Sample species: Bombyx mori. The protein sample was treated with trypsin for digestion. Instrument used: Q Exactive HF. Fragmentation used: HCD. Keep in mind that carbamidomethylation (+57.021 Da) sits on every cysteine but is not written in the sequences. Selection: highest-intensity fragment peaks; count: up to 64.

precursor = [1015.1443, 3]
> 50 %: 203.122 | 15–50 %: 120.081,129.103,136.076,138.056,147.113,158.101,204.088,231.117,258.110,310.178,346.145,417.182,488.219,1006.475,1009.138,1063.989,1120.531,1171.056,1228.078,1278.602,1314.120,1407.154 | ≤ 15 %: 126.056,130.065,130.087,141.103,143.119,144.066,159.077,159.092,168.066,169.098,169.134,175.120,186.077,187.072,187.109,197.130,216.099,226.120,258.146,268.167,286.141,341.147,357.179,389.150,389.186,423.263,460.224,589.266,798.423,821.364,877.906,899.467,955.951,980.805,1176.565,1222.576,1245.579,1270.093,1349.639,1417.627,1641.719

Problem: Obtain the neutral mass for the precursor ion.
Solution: 3042.411 Da, found by subtracting 1.00728 from the m/z and multiplying the difference by 3.

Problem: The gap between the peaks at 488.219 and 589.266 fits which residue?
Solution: A gap of 101.047 fits threonine (T), residue mass 101.048.

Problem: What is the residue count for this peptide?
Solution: The peptide has 27 residues.

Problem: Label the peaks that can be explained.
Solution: y1 (147.113), y2 (310.178), y3 (423.263), y6 (798.423), y7 (899.467), y9 (1245.579), y11 (1417.627), y13 (1641.719), y13 2+ (821.364), y14 2+ (877.906), y16 2+ (955.951), y17 2+ (1006.475), y18 2+ (1063.989), y19 2+ (1120.531), y20 2+ (1171.056), y21 2+ (1228.078), y22 2+ (1278.602), y23 2+ (1314.120), y24 2+ (1349.639), y25 2+ (1407.154), b2 (231.117), b3 (346.145), b4 (417.182), b5 (488.219), b6 (589.266), y1-H2O (129.103), y1-NH3 (130.087), y22-NH3 2+ (1270.093), a2 (203.122), a4 (389.186), a5 (460.224), parent-H2O 3+ (1009.138), internal TG (159.077), internal DA (187.072), internal TN (216.099), internal DAA (258.110), internal TGV (258.146), internal VDA (286.141), internal VDAA (357.179), F immonium (120.081), Y immonium (136.076), W immonium (159.092)

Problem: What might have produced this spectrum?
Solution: MVDAATNTLDTGVISHGDCWTNNFLYK 0.99

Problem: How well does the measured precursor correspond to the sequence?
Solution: Calculated m/z: 1015.1357; error: +8.5 ppm.